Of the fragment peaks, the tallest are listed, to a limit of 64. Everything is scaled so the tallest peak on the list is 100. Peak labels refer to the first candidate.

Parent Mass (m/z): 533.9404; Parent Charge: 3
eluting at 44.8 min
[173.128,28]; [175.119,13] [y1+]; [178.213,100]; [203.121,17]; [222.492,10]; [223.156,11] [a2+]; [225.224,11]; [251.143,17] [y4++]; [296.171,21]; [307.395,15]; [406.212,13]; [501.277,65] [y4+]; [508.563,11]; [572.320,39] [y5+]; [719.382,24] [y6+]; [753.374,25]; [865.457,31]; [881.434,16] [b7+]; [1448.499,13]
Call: HIK(+114.04)EAGMFAPTQR
Posterior probability: 0.90
Modified residues: a diglycine remnant of ubiquitin on K3; Chemical formula: C69H110N22O20S; Source protein: Choline-phosphate cytidylyltransferase A (PCYT1A, P49585); Position in protein: 184-196; Neutral mass: 1598.799 Da; Order not fixed by the main ion series: H1-M7, P10-Q12

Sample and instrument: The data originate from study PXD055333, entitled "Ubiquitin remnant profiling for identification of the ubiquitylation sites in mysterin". The biological material was derived from Homo sapiens. Enzyme used for proteolysis: trypsin. Acquisition: HCD on Orbitrap Fusion Lumos.